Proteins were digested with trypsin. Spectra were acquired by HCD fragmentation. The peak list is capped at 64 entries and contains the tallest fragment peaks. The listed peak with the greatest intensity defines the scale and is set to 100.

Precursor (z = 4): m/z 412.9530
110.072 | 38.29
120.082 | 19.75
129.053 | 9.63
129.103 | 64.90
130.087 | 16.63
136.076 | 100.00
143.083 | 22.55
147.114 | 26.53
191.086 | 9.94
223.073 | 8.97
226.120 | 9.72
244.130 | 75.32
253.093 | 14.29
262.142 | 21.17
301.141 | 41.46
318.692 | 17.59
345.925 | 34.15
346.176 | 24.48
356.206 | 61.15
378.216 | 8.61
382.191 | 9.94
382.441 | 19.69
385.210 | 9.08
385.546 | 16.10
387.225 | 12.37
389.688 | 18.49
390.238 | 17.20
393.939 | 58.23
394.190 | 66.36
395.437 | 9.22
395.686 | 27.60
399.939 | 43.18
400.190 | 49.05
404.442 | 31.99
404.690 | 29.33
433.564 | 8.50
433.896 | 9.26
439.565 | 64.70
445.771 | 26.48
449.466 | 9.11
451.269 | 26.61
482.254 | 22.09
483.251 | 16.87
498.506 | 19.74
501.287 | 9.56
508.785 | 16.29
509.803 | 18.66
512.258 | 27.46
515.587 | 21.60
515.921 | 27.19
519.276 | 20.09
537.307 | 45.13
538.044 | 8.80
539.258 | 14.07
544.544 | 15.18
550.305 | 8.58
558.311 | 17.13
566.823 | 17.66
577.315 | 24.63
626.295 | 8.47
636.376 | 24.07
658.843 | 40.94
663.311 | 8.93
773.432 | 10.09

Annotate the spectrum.
110.072 [H immonium], 120.082 [F immonium], 129.103 [y1-H2O], 130.087 [y1-NH3], 136.076 [Y immonium], 147.114 [y1], 244.130 [y2-H2O], 253.093 [internal HN[Deamidated]], 262.142 [y2], 318.692 [y5^2], 378.216 [y6-H2O^2], 385.210 [y9^3], 387.225 [y6^2], 390.238 [y3], 439.565 [y10^3], 451.269 [y7^2], 483.251 [y11^3], 508.785 [y8^2], 512.258 [y12^3], 537.307 [y4], 577.315 [y9^2], 636.376 [y5], 658.843 [y10^2], 773.432 [y6]

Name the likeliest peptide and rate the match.
NSMYHN[Deamidated]KHVFKDK
Confidence in the match: confident

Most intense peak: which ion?
m/z 136.076 corresponds to Y immonium, i.e. the immonium ion of tyrosine.

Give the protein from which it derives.
Protein arginine N-methyltransferase 8 (PRMT8, Q9NR22), residues 101 to 113.